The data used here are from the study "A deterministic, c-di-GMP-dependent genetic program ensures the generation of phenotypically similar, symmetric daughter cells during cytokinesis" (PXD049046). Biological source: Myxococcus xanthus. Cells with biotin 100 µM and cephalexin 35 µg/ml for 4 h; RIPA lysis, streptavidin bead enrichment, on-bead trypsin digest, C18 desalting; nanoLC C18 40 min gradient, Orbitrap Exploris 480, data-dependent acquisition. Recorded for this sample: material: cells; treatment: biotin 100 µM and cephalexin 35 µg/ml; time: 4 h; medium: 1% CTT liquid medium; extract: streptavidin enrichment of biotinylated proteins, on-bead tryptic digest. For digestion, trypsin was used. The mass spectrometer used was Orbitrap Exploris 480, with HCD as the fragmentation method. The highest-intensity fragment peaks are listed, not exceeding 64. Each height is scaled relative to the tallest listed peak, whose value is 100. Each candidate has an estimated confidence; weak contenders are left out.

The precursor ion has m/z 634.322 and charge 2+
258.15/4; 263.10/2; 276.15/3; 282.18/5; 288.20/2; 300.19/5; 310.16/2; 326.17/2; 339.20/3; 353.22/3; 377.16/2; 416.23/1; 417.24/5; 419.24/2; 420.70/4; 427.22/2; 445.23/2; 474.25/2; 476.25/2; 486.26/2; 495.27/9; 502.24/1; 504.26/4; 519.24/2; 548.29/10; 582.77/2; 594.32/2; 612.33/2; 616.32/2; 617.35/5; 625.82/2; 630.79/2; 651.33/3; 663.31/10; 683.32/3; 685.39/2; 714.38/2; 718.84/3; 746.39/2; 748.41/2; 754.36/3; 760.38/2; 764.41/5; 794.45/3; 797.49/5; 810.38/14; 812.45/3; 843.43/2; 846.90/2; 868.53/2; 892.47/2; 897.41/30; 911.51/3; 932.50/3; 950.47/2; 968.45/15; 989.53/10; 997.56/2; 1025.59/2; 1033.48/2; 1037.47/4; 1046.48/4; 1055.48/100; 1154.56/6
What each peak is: internal VSA = 258.15; internal FD = 263.10; b3-H2O+ = 282.18; y2+ = 288.20; b3+ = 300.19; b4-H2O+ = 353.22; y3+ = 419.24; y9-H2O++ = 519.24; y4+ = 548.29; y5+ = 663.31; y6+ = 810.38; y7+ = 897.41; y8+ = 968.45; y9-H2O+ = 1037.47; y9+ = 1055.48; y10+ = 1154.56
Possible sequences:
* LVSASFDEMLR (confidence 99%)
Modified residues: none
Elemental formula: C55H90N14O18S
Monoisotopic mass: 1266.6278 Da
Backbone bonds with an ion: 9 of 10
Source protein: WD domain, G-beta repeat protein (MXAN_4130, Q1D4W8)
Residues whose order the peaks leave open: L10-R11